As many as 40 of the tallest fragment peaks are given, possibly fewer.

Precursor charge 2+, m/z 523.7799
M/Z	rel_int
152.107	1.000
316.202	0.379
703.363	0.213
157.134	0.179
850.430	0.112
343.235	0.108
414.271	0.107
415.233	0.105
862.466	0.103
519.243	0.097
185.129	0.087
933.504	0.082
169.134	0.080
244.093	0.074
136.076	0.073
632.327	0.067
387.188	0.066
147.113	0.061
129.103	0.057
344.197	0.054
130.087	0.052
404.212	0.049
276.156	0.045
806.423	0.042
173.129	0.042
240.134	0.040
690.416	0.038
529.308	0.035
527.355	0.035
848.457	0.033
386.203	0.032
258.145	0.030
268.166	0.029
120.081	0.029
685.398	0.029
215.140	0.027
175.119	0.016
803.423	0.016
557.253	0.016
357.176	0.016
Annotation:
- 120.081: imm(F)
- 129.103: y1-H2O
- 130.087: y1-NH3
- 147.113: y1
- 169.134: a1
- 258.145: y2-H2O
- 276.156: y2
- 316.202: a2
- 344.197: b2
- 357.176: internal IDQ
- 386.203: b6^2
- 387.188: y3-NH3
- 404.212: y3
- 415.233: b3
- 519.243: y4
- 632.327: y5
- 703.363: y6
- 850.430: y7
Likeliest peptide: K(+68.03)FAIDQEK, probability 99%
Modifications: crotonylation on K1 | Calculated mass: 1045.5444 Da | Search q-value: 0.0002 | Species: Escherichia coli | Order taken from the database: none

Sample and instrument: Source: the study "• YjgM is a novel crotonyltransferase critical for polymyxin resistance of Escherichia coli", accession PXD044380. The biological material was derived from Escherichia coli. Experimental condition: material: whole-cell protein; genotype: wild type; extract: crotonyl-lysine peptide enrichment. The protein sample was treated with trypsin for digestion. Note that the data were acquired on Q Exactive with HCD fragmentation.